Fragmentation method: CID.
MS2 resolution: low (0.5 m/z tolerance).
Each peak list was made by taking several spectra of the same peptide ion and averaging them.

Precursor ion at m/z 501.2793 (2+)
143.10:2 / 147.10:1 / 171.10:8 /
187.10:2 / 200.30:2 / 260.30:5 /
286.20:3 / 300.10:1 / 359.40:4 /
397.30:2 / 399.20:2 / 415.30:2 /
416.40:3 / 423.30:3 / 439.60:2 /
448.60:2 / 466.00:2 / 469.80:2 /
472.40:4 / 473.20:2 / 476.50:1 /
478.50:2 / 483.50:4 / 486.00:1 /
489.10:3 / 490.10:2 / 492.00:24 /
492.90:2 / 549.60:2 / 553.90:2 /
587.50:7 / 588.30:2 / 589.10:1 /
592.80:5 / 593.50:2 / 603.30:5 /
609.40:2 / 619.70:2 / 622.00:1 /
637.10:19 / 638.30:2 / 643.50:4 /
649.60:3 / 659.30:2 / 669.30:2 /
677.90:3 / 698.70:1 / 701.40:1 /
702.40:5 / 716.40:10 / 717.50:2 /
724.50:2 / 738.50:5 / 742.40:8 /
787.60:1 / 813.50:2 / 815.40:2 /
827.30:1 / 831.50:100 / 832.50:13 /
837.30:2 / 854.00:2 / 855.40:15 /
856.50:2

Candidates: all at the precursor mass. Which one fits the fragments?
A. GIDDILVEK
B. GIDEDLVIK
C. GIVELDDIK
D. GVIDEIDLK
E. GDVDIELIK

GIDEDLVIK, labeled B. b and y ion matches: 8 for A, 14 for B, 11 for C, 6 for D and 6 for E.

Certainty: almost certain, 99%
Peaks accounted for: 143.10 [a2], 171.10 [b2], 260.30 [y2], 286.20 [b3], 359.40 [y3], 397.30 [b4-18], 416.40 [y7^2], 472.40 [y4], 473.20 [y4 isotope], 492.00 [precursor-18^2], 587.50 [y5], 643.50 [b6], 716.40 [y6], 717.50 [y6 isotope], 724.50 [b7-18], 742.40 [b7], 813.50 [y7-18], 831.50 [y7], 832.50 [y7 isotope], 855.40 [b8], 856.50 [b8 isotope]